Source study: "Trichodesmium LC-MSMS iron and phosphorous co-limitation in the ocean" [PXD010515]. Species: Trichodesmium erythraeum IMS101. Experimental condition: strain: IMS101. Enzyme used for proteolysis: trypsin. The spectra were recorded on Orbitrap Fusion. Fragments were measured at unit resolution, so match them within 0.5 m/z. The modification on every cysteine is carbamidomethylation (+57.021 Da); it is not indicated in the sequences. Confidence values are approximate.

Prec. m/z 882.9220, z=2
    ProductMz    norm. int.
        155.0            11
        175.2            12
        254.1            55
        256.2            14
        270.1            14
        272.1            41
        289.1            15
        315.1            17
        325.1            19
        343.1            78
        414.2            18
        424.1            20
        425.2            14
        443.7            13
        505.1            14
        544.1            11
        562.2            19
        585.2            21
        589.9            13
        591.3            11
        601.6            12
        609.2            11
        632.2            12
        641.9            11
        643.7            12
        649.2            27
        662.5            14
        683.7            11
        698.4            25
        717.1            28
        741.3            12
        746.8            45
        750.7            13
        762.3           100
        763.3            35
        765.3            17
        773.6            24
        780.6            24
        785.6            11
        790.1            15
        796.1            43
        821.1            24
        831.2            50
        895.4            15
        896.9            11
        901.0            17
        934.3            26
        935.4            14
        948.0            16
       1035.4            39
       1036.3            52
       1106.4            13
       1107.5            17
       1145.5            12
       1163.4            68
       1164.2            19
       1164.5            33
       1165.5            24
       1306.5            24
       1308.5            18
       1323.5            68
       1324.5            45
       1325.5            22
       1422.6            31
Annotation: y_4 at 505.1, y_6 +GS at 649.2, y_7 +I at 762.3, y_9 +GD at 934.3, y_10 +T at 1035.4, y_11 +A at 1106.4, y_12 +G at 1163.4, y_13 +C at 1323.5, y_13^2 at 662.5, y_14 +V at 1422.6, b_3 +ATV at 272.1, b_4 +A at 343.1, b_9 at 831.2, y_6-NH3 at 632.2, y_13-NH3 at 1306.5, b_2-H2O at 155.0, b_3-H2O at 254.1, b_4-H2O at 325.1, b_5-H2O at 424.1, a_4 at 315.1, a_5 at 414.2, a_13 or y_12-H2O at 1145.5, y_7 M+1 at 763.3, y_9 M+1 at 935.4, y_13 M+1 at 1324.5
Hits:
1. ATVAVCGATGDIGSAVCR	0.99
Molecular formula: C70H121N23O26S2
Explained intensity: 54%
Backbone bonds with an ion: 10 of 17
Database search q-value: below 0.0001